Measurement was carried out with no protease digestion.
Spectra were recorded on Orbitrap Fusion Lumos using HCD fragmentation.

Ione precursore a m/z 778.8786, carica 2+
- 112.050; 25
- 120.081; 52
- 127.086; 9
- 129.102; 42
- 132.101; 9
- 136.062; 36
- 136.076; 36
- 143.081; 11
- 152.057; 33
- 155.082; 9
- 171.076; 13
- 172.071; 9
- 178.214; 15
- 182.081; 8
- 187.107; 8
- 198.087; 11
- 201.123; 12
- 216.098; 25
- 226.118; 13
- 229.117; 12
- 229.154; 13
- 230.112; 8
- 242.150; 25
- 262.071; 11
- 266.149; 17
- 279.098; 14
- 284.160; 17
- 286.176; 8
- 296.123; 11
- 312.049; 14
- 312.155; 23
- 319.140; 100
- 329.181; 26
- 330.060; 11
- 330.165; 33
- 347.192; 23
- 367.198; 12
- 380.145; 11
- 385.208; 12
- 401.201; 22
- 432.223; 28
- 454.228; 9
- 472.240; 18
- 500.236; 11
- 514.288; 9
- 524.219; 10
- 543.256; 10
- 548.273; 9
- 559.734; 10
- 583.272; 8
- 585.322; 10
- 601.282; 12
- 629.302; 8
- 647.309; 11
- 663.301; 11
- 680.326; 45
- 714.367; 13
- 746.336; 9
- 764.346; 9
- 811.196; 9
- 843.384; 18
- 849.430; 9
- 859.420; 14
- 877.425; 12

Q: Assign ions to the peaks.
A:
* 182.081 = y1
* 296.123 = y2
* 583.272 = y5
* 680.326 = y6
* 843.384 = y7
* 229.117 = b2
* 330.165 = b3
* 514.288 = b5
* 585.322 = b6
* 714.367 = b7
* 877.425 = b8
* 279.098 = y2-NH3
* 380.145 = y3-NH3
* 663.301 = y6-NH3
* 312.155 = b3-H2O
* 859.420 = b8-H2O
* 201.123 = a2
* 849.430 = a8
* 266.149 = PSV-H2O internal
* 284.160 = PSV internal
* 286.176 = TLA internal
* 385.208 = LAAE internal
* 401.201 = DTLA internal
* 136.076 = immonium Y

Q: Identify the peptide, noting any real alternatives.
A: {"IDTLAAEYPSVTNY": 0.99}

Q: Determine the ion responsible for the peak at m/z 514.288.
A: m/z 514.288 = b5; the first 5 residues (IDTLA), charge 1+.